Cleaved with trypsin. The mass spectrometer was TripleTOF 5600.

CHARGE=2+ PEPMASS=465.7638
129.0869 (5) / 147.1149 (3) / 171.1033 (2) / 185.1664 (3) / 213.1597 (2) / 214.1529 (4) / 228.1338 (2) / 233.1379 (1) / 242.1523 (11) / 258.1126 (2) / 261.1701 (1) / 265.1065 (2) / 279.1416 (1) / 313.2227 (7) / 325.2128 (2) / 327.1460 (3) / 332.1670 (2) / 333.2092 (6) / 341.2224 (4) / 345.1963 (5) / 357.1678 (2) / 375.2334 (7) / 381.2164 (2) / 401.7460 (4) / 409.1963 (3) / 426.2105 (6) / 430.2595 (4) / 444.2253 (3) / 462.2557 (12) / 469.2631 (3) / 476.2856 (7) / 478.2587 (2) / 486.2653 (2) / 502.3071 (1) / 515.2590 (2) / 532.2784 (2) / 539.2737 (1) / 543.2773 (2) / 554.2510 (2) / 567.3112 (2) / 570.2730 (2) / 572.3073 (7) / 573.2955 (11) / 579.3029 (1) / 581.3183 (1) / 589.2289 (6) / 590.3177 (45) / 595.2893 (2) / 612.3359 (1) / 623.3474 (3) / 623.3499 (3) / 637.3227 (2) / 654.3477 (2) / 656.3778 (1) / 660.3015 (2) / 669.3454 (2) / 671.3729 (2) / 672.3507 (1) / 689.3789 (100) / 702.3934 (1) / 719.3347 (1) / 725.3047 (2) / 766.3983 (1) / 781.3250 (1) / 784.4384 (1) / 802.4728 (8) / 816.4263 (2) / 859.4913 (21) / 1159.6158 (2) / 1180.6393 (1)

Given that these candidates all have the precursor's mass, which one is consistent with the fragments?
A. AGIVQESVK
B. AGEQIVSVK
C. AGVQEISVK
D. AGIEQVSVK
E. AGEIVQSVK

AGIVQESVK, choice A. Ion types: b and y; matched: 10 for A, 5 for B, 5 for C, 7 for D and 5 for E.

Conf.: strong, 90%
Assignments:
147.11,y1
185.17,internal-IV-CO
213.16,internal-IV
214.15,a3
228.13,internal-VQ
242.15,b3
313.22,a4
333.21,y3
341.22,b4
345.20,y6²⁺
462.26,y4
572.31,y5-H2O
573.30,y5-NH3
590.32,y5
671.37,y6-H2O
672.35,y6-NH3
689.38,y6
766.40,b8-H2O
802.47,y7
859.49,y8